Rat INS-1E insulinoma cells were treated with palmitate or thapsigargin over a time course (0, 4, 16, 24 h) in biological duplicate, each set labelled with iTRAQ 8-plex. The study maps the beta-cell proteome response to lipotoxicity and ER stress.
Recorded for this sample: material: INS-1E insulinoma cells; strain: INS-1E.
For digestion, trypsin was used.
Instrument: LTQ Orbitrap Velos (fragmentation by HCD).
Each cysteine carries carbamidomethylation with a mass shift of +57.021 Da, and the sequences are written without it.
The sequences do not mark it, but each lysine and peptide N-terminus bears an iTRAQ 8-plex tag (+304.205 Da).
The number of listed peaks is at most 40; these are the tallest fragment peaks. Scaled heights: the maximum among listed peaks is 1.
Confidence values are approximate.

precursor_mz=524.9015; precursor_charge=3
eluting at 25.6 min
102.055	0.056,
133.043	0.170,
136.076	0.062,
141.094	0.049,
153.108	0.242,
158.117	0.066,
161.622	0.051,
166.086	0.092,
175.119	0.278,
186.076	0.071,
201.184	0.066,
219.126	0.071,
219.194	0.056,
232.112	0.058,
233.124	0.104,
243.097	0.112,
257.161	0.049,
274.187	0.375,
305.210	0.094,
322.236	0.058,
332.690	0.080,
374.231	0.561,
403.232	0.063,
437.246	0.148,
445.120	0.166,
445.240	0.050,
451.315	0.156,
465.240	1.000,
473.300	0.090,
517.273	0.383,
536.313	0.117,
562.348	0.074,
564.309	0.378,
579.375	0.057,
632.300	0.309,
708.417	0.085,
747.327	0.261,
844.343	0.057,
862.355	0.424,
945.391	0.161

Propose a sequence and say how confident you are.
CVM[+15.9949]DDDNEVR
Probability correct: 99%

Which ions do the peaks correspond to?
102.055 -> imm E | 133.043 -> imm C(cam) | 175.119 -> y1 | 257.161 -> y2-NH3 | 274.187 -> y2 | 305.210 -> cleaved tag | 403.232 -> y3 | 437.246 -> a1 | 465.240 -> b1 | 517.273 -> y4 | 536.313 -> a2 | 564.309 -> b2 | 632.300 -> y5 | 747.327 -> y6 | 844.343 -> y7-H2O | 862.355 -> y7 | 945.391 -> y8-CH4SO

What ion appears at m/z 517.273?
The ion y4 accounts for m/z 517.273: the last 4 residues (NEVR), charge 1+.

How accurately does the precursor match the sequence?
From the calculated m/z, 524.9027, an error of -2.3 ppm follows.

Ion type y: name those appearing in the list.
y1, y2, y3, y4, y5, y6 and y7.

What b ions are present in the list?
b1 and b2.